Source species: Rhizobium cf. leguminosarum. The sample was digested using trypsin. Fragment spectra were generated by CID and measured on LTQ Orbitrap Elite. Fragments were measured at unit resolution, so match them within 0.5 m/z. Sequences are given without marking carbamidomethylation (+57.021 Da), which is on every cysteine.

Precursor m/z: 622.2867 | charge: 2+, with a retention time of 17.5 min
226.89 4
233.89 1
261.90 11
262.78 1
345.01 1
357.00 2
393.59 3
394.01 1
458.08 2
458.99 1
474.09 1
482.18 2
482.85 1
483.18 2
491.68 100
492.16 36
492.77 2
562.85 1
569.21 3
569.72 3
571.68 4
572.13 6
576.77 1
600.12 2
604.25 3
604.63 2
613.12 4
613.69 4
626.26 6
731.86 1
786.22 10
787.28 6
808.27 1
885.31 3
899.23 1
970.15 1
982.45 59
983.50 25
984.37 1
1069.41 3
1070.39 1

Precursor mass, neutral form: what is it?
Subtract 1.00728 from the m/z and multiply the result by 2: 1242.559 Da.

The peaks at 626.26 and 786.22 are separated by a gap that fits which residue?
gap=159.96; residue=cysteine (C) with carbamidomethylation; residue mass=160.03

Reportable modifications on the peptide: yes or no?
Negative.

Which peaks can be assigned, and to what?
261.90 = b2 | 393.59 = y7²⁺ | 458.08 = b4 | 482.18 = y4 | 491.68 = y9²⁺ | 569.21 = y5 | 572.13 = y10²⁺ | 600.12 = b5-H2O | 613.12 = precursor-H2O²⁺ | 626.26 = y6 | 786.22 = y7 | 787.28 = y7 isotope | 885.31 = y8 | 899.23 = b8 | 982.45 = y9 | 983.50 = y9 isotope | 1069.41 = b10 | 1070.39 = b10 isotope

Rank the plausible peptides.
TCPVCGSHAVR (0.99)

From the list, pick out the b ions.
b2, b4, b8 and b10.